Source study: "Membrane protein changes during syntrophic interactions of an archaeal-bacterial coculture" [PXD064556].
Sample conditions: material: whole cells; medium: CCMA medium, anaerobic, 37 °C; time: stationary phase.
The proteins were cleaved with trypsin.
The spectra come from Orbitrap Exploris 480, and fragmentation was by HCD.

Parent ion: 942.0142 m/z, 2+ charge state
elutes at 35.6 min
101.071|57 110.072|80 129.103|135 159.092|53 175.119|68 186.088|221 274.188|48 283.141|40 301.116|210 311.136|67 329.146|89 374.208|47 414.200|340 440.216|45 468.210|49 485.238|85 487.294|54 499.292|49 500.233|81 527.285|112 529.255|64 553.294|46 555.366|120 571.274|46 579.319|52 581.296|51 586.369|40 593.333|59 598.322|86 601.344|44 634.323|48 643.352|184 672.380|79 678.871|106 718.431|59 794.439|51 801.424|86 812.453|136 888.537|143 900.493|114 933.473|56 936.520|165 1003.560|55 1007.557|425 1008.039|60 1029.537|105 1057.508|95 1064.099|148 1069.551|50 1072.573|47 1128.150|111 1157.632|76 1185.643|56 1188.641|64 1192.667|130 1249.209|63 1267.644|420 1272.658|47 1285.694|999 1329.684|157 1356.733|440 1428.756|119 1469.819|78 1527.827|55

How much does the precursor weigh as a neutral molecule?
The calculation (m/z − 1.00728) × 2 returns 1882.014 Da.

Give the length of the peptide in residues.
Residues: 18.

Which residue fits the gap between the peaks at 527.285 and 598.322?
A difference of 71.037 is observed; it matches alanine (A), residue mass 71.037.

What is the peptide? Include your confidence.
NADLIAPGQDGLYPAVLR (secure, 99%)

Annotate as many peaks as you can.
immonium Q	101.071
y1	175.119
b2	186.088
int PGQ	283.141
b3	301.116
int LYP	374.208
b4	414.200
a5	499.292
b5	527.285
y5	555.366
b6-NH3	581.296
b6	598.322
y12 2+	643.352
y13 2+	678.871
y6	718.431
y8	888.537
y9	1003.560
y11	1188.641
y12	1285.694
y13	1356.733
y14	1469.819
Probably mixed in: EAQLEKIPYILVVGDKEVEAGGVNVR (3+, m/z 942.53): y2 274.188, b3 329.146, b5 571.274, y6 601.344, y7 672.380, y8 801.424, b7 812.453, y9 900.493, y10 1029.537, b9 1072.573, y11 1157.632, y12 1272.658, y13 1329.684, y14 1428.756, y15 1527.827